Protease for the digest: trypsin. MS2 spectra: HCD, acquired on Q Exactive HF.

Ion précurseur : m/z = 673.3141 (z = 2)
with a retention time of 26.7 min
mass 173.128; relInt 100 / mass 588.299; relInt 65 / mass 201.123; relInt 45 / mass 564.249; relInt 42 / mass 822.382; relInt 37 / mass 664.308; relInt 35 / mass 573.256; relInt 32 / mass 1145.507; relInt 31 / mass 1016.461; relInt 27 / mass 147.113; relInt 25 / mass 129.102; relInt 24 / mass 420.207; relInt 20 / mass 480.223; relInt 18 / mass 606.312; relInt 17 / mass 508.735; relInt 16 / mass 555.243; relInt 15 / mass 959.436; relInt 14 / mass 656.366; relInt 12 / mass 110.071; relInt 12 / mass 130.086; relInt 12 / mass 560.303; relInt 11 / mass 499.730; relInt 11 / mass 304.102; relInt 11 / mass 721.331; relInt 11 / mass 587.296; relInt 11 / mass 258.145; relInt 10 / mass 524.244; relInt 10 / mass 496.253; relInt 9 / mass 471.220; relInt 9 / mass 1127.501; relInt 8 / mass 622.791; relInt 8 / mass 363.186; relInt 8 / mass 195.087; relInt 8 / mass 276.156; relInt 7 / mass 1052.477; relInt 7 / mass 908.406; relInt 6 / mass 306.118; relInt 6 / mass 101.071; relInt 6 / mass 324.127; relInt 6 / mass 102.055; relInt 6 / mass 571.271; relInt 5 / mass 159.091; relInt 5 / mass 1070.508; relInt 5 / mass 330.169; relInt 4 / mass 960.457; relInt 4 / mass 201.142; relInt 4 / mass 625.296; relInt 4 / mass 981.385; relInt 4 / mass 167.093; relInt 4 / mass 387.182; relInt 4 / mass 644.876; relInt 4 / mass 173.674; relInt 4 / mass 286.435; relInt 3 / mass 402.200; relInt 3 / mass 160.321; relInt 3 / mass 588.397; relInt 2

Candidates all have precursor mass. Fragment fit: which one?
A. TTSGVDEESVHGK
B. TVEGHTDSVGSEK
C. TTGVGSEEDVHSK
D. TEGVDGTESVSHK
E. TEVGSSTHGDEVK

B, that is, TVEGHTDSVGSEK. For the b and y ions, the match counts are 2 for A, 19 for B, 2 for C, 5 for D and 8 for E.

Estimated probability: 0.99
Annotated peaks: a2 at 173.13 | y6-H2O at 588.30 | b2 at 201.12 | y11-H2O²⁺ at 564.25 | y8 at 822.38 | precursor-H2O²⁺ at 664.31 | y11²⁺ at 573.26 | y11 at 1145.51 | y10 at 1016.46 | y1 at 147.11 | y1-H2O at 129.10 | y4 at 420.21 | y9²⁺ at 480.22 | y6 at 606.31 | y10²⁺ at 508.74 | y9 at 959.44 | immonium H at 110.07 | y1-NH3 at 130.09 | y10-H2O²⁺ at 499.73 | y7 at 721.33 | y2-H2O at 258.15 | b5 at 524.24 | a5 at 496.25 | y9-H2O²⁺ at 471.22 | y11-H2O at 1127.50 | y12²⁺ at 622.79 | y3 at 363.19 | internal-GH at 195.09 | y2 at 276.16 | b9-H2O at 908.41 | internal-EGH-H2O at 306.12 | internal-EGH at 324.13 | immonium E at 102.06 | b3 at 330.17 | b6 at 625.30 | internal-GH-CO at 167.09 | b4 at 387.18 | y4-H2O at 402.20